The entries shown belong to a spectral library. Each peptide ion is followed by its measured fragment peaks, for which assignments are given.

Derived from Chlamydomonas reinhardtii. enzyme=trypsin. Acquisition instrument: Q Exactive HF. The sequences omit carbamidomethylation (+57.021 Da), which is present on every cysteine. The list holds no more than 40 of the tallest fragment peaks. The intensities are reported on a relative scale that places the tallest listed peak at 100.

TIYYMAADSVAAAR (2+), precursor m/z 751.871
[
[129.102, 3]
[136.076, 7] [imm Y]
[175.119, 5] [y1]
[187.144, 15] [a2]
[215.139, 8] [b2]
[284.160, 4]
[299.140, 8] [int(YY-CO)]
[303.525, 4]
[310.176, 9]
[324.193, 10]
[327.134, 6] [int(YY)]
[342.204, 7]
[345.157, 4]
[362.174, 4]
[369.177, 3]
[378.202, 11] [b3]
[409.250, 5]
[423.260, 12]
[453.245, 4]
[543.778, 4]
[574.331, 32] [y6]
[597.308, 7]
[662.304, 7]
[689.361, 11] [y7]
[744.337, 8]
[757.902, 9]
[760.388, 39] [y8]
[808.898, 8]
[817.409, 10]
[831.430, 100] [y9]
[859.918, 15]
[891.421, 17]
[960.448, 12]
[962.471, 99] [y10]
[1023.492, 20]
[1084.601, 15]
[1125.533, 68] [y11]
[1288.597, 94] [y12]
[1347.760, 20]
[1830.942, 28]
]
P(correct): 99%